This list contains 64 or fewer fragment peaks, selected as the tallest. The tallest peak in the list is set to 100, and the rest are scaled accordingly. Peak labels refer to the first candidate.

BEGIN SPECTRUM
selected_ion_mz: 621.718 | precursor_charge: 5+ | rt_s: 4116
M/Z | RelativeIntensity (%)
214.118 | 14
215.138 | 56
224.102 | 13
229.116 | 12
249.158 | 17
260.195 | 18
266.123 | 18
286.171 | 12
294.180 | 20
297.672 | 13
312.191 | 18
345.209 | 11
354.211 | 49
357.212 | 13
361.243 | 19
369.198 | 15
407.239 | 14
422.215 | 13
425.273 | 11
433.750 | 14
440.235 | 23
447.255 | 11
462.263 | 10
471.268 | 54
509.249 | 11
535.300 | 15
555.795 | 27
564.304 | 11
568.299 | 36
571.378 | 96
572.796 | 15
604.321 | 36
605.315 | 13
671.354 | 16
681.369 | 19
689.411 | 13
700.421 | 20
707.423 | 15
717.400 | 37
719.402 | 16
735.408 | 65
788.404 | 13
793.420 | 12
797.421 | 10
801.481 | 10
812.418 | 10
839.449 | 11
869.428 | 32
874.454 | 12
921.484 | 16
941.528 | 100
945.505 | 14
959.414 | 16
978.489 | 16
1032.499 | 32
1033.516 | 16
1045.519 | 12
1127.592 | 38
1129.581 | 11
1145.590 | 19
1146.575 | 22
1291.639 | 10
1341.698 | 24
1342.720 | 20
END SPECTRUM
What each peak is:
m/z 215.14: b2
m/z 266.12: AHG internal
m/z 286.17: b3
m/z 357.21: b4
m/z 369.20: y3
m/z 440.24: y4
m/z 568.30: y5
m/z 671.35: y12++
m/z 681.37: y6
m/z 812.42: y7
m/z 869.43: y8
m/z 874.45: y16++
m/z 978.49: y18++
m/z 1032.50: y9
m/z 1145.59: y10
m/z 1341.70: y12
Putative peptide: TLAALDTYQATHAAPTHPVLYGMLQAHGR
Assignment confidence: confident
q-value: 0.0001; Measured neutral mass: 3103.554 Da; Order not fixed by the main ion series: T1-L2, L5-T11, H12-A13, A14-H17, P18-V19, H27-R29

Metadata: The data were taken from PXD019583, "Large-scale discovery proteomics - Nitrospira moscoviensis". Sample source (organism): Nitrospira moscoviensis. The sample: run type: fraction series; strain: M-1; genome: NZ_CP011801.1; material: cells; medium: NOB mineral salts medium with nitrite; setting: membrane bioreactor, steady state; extract: soluble protein fraction, high pH reversed-phase fractionated; fraction: high pH fraction 7. The digest was prepared with trypsin. Acquisition was done on Q Exactive.